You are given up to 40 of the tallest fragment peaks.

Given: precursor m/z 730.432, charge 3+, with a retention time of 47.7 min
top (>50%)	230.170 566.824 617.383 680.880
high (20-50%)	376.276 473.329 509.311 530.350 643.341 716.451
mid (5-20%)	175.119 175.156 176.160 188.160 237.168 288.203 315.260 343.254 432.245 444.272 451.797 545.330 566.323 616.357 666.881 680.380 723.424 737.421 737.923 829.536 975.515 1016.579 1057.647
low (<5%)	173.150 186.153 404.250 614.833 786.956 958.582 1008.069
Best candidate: [+229.1629]-W[+15.9949]LK[+229.1629]DDVELVSGPK[+229.1629] - very likely, 90%
Mods: a TMT 6/10/11-plex tag on the N-terminus, oxidation on W1, a TMT 6/10/11-plex tag on K3 and a TMT 6/10/11-plex tag on K13 | Elemental formula: C92[13C]12H168N19[15N]3O28 | Share of listed intensity explained: 78% | Protein: Titin (Ttn, A2ASS6) | Residues: 6251-6263 | Neutral mass: 2188.274 Da
Identified fragments:
- tag ion, 230.170
- y2²⁺, 237.168
- y1, 376.276
- a1, 404.250
- b1, 432.245
- b3²⁺, 451.797
- y2, 473.329
- b4²⁺, 509.311
- y3, 530.350
- b2, 545.330
- b5²⁺, 566.824
- b6²⁺, 616.357
- y4, 617.383
- b7²⁺, 680.880
- y5, 716.451
- b8²⁺, 737.421
- b8²⁺ M+1, 737.923
- b9²⁺, 786.956
- y6, 829.536
- y7, 958.582
- y8, 1057.647

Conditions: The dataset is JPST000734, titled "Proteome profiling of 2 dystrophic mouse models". The sample comes from Mus musculus. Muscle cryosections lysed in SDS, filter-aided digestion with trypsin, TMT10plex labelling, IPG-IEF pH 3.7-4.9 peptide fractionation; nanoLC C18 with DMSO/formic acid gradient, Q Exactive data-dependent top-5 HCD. The sample: strain: C57BL/6 background; material: tibialis anterior muscle; health: mixed: healthy and Duchenne muscular dystrophy models; time: 16 weeks of age; multiplexed genotypes: wild type, mdx, mdx52 (3 mice each); fraction: IEF fraction 59. The protein sample was treated with trypsin for digestion. The spectra come from Q Exactive, and fragmentation was by HCD.